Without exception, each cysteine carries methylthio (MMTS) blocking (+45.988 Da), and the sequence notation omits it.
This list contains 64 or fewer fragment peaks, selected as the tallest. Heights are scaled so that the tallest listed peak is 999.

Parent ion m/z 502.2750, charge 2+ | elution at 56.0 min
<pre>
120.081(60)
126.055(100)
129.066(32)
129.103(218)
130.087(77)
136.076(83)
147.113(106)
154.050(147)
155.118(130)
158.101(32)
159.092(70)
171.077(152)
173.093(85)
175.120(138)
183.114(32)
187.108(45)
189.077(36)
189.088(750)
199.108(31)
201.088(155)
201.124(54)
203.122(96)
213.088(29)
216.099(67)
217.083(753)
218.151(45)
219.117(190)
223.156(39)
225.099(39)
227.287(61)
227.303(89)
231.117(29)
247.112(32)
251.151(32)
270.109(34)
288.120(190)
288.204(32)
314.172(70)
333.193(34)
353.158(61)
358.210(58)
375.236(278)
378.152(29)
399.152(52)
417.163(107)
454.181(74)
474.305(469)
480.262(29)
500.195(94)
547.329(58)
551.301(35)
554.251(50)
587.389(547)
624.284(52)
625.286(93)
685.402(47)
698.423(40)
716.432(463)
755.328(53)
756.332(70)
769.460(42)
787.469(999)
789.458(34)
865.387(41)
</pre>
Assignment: SEAEIVSLR [confident]
PTMs: none; Theoretical neutral mass: 1002.5346 Da; Share of listed intensity explained: 65%; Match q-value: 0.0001; Protein's organism: Arabidopsis thaliana; Residues whose order the peaks leave open: S1-E2
Fragment annotation: 173.093 = int. EA-CO; 175.120 = y1; 183.114 = int. SL-H2O; 187.108 = int. VS; 189.088 = a2; 201.088 = int. EA; 201.124 = int. SL; 217.083 = b2; 270.109 = b3-H2O; 288.120 = b3; 288.204 = y2; 314.172 = int. AEI; 358.210 = y3-NH3; 375.236 = y3; 399.152 = b4-H2O; 417.163 = b4; 474.305 = y4; 587.389 = y5; 698.423 = y6-H2O; 716.432 = y6; 769.460 = y7-H2O; 787.469 = y7

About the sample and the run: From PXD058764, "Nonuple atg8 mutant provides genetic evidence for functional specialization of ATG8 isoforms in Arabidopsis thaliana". Species sampled: Arabidopsis thaliana. Sample details: strain: Col-0; material: seedlings, 7-day-old; extract: streptavidin pull-down of biotinylated proteins, on-bead trypsin digest. Cleavage enzyme: trypsin. Fragmentation: HCD; instrument: Orbitrap Exploris 480.